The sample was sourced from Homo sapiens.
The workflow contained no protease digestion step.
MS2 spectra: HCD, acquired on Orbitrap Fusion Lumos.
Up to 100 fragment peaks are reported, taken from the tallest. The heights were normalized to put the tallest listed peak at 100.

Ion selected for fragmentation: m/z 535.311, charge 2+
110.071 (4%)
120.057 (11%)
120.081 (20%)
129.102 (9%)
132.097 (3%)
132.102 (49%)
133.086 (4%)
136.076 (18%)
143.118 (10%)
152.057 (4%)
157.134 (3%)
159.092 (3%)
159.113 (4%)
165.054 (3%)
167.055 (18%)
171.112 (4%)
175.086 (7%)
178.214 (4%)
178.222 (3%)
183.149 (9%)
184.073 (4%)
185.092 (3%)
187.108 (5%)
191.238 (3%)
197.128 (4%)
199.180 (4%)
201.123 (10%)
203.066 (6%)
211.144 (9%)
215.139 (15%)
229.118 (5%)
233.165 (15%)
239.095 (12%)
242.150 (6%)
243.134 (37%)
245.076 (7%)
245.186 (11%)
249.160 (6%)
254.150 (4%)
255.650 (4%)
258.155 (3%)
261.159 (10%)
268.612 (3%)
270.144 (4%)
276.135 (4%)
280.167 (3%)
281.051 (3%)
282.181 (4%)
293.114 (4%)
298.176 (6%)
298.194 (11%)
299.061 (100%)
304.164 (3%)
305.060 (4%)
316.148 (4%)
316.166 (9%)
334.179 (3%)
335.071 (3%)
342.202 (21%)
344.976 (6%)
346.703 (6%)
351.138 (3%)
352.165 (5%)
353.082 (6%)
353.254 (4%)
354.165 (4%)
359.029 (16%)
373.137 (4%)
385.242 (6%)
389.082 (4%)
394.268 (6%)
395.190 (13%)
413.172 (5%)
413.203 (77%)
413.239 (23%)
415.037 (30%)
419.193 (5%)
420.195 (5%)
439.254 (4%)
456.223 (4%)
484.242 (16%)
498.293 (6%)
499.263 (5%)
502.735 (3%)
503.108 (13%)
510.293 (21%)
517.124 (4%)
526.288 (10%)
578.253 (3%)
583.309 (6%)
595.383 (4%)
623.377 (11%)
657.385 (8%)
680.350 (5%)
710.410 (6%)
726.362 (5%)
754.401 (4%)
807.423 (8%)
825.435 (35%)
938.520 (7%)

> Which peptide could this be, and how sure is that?
#1 LEVAPISDII [99%]

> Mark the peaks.
132.102 is y(1); 245.186 is y(2); 657.385 is y(6); 243.134 is b(2); 342.202 is b(3); 413.239 is b(4); 510.293 is b(5); 623.377 is b(6); 710.410 is b(7); 825.435 is b(8); 938.520 is b(9); 807.423 is b(8)-H2O; 215.139 is a(2); 385.242 is a(4); 595.383 is a(6); 280.167 is int PIS-H2O; 282.181 is int API; 298.176 is int PIS; 316.148 is int ISD; 413.203 is int PISD; 526.288 is int PISDI

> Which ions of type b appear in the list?
b2, b3, b4, b5, b6, b7, b8 and b9.

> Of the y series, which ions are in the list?
y1, y2 and y6.